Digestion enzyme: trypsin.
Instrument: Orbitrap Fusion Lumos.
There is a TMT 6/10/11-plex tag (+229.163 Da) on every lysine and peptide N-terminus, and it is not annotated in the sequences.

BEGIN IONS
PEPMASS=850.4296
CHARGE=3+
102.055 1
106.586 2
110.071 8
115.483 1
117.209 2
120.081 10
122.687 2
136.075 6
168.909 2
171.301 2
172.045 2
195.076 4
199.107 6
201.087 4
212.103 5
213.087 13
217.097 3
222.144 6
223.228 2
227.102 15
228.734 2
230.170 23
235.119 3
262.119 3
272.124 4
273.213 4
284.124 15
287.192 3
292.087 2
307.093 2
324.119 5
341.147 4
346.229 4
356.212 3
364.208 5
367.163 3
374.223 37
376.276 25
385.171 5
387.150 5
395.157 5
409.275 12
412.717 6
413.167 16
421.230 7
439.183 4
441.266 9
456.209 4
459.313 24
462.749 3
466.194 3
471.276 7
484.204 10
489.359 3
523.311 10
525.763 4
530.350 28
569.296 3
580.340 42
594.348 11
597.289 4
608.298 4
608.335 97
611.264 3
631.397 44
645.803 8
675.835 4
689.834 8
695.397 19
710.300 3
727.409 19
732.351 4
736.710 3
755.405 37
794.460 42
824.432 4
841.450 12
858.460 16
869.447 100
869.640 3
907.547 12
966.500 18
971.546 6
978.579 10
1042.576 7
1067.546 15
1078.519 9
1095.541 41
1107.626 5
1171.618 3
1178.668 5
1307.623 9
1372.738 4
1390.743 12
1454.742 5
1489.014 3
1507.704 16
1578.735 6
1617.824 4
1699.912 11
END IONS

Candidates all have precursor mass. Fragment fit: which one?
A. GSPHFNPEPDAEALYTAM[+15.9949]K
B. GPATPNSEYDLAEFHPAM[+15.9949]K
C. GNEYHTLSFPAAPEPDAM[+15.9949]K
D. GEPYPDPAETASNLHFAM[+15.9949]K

Answer A: GSPHFNPEPDAEALYTAM[+15.9949]K.

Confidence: 99%
Assigned peaks: 102.055 = imm E | 110.071 = imm H | 120.081 = imm F | 136.075 = imm Y | 199.107 = internal-PE-CO | 201.087 = internal-AE | 212.103 = internal-NP | 213.087 = internal-PD | 227.102 = internal-PE | 230.170 = tag ion | 235.119 = internal-PH | 262.119 = internal-FN | 272.124 = internal-AEA | 284.124 = internal-PDA | 287.192 = b1 | 341.147 = internal-NPE | 346.229 = a2 | 356.212 = b2-H2O | 374.223 = b2 | 376.276 = y1 | 387.150 = internal-DAEA | 413.167 = internal-EPDA | 439.183 = internal-PEPD | 459.313 = y2-CH4SO | 471.276 = b3 | 484.204 = internal-PDAEA | 523.311 = y2 | 530.350 = y3-CH4SO | 580.340 = a4 | 594.348 = y3 | 597.289 = internal-PDAEAL | 608.335 = b4 | 631.397 = y4-CH4SO | 645.803 = b10-NH3++ | 689.834 = b11++ | 695.397 = y4 | 727.409 = a5 | 755.405 = b5 | 794.460 = y5-CH4SO | 841.450 = a6 | 858.460 = y5 | 869.447 = b6 | 907.547 = y6-CH4SO | 966.500 = b7 | 971.546 = y6 | 978.579 = y7-CH4SO | 1042.576 = y7 | 1067.546 = a8 | 1078.519 = b8-NH3 | 1095.541 = b8 | 1107.626 = y8-CH4SO | 1171.618 = y8 | 1178.668 = y9-CH4SO | 1307.623 = b10 | 1390.743 = y11-CH4SO | 1454.742 = y11 | 1507.704 = b12 | 1578.735 = b13